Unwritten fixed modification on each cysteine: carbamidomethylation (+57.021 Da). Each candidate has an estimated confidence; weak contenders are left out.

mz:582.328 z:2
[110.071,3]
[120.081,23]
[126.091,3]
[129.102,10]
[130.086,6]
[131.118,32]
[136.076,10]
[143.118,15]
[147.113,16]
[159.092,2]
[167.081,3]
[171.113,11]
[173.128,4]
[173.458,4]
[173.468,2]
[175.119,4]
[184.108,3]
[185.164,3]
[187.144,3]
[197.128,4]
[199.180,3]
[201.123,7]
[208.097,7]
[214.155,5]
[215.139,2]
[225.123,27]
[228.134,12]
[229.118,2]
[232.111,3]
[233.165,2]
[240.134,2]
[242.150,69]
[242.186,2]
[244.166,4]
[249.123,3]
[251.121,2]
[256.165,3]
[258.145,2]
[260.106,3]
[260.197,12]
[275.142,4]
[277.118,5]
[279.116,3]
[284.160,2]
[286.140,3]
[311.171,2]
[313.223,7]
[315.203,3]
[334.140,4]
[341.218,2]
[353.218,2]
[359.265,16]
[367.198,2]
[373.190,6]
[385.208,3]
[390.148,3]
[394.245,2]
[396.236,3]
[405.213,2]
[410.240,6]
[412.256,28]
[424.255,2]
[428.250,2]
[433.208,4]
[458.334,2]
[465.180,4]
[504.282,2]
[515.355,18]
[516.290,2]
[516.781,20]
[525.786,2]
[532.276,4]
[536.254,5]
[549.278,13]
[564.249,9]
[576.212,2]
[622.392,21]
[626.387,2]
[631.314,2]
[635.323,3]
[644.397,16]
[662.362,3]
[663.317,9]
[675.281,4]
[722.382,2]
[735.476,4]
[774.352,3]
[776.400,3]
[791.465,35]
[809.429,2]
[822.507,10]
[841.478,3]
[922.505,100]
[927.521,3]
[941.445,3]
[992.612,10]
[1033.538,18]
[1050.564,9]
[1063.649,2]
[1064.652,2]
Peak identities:
ion	m/z
imm F	120.081
y1-H2O	129.102
y1-NH3	130.086
y1	147.113
a2	214.155
b2-NH3	225.123
int QM-CO	232.111
b2	242.150
y2-H2O	242.186
int FE-CO	249.123
int MF-CO	251.121
int GVV	256.165
int QM	260.106
y2	260.197
int FE	277.118
int MF	279.116
int EGV	286.140
int FEG	334.140
y3	359.265
b3	373.190
int EGVV	385.208
y7^2+	396.236
int FEGV	433.208
y4	458.334
int MFEG	465.180
y5	515.355
y9-H2O^2+	516.781
y9^2+	525.786
y6-H2O	626.387
y6	644.397
y7	791.465
y8	922.505
y9-NH3	1033.538
y9	1050.564
Best candidate: IQMFEGVVIK
Match confidence: 0.99
Mods: none
Calculated mass: 1162.6420 Da
Cleavages seen: 9 of 9
Order not fixed by the main ion series: none

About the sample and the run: Cecal microbial cells incubated anaerobically at 37 °C in 10-fold diluted Gifu medium with 4 g/l inulin or U-13C-inulin; proteins trypsin-digested; label-free DDA LC-MS/MS on Orbitrap Fusion. Peptides were produced with trypsin as the protease. Which instrument and fragmentation? Orbitrap Fusion and HCD.